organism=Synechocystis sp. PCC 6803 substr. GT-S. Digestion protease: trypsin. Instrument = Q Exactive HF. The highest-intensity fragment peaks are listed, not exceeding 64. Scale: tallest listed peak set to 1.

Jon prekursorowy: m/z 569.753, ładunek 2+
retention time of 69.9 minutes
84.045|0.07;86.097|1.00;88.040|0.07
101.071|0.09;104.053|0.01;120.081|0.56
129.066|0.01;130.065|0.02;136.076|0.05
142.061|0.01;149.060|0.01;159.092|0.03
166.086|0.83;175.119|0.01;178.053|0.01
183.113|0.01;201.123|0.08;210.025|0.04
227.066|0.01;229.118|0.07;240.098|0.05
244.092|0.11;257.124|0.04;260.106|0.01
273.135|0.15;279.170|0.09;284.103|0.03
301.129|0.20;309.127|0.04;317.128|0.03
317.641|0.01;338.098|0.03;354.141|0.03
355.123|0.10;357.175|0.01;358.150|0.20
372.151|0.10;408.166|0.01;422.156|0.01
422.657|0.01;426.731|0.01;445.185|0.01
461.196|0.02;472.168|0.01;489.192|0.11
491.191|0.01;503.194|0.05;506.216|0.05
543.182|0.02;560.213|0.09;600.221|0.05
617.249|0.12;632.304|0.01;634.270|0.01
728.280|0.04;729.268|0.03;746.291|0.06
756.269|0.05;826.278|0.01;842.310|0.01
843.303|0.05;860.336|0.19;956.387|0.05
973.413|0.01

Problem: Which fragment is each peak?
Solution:
* 166.086 = y1
* 279.170 = y2
* 301.129 = b2
* 358.150 = b3
* 489.192 = b4
* 617.249 = b5
* 860.336 = b7
* 973.413 = b8
* 632.304 = y5-H2O
* 284.103 = b2-NH3
* 472.168 = b4-NH3
* 600.221 = b5-NH3
* 728.280 = b6-NH3
* 843.303 = b7-NH3
* 956.387 = b8-NH3
* 273.135 = a2
* 461.196 = a4
* 201.123 = internal-DL-CO
* 229.118 = internal-DL
* 244.092 = internal-QD
* 257.124 = internal-QQ
* 260.106 = internal-MQ
* 317.128 = internal-GMQ
* 357.175 = internal-QDL
* 372.151 = internal-QQD
* 445.185 = internal-GMQQ
* 503.194 = internal-MQQD
* 84.045 = Q-NH3 immonium
* 86.097 = L/I immonium
* 88.040 = D immonium
* 101.071 = Q immonium
* 104.053 = M immonium
* 120.081 = F immonium
* 159.092 = W immonium

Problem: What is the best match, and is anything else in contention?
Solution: NWGMQQDLF [0.99]

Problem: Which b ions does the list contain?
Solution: b2, b3, b4, b5, b7 and b8.

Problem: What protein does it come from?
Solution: Phycobiliprotein ApcE (apcE, Q55544), residues 410 to 418.

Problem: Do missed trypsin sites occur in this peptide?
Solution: No missed cleavages.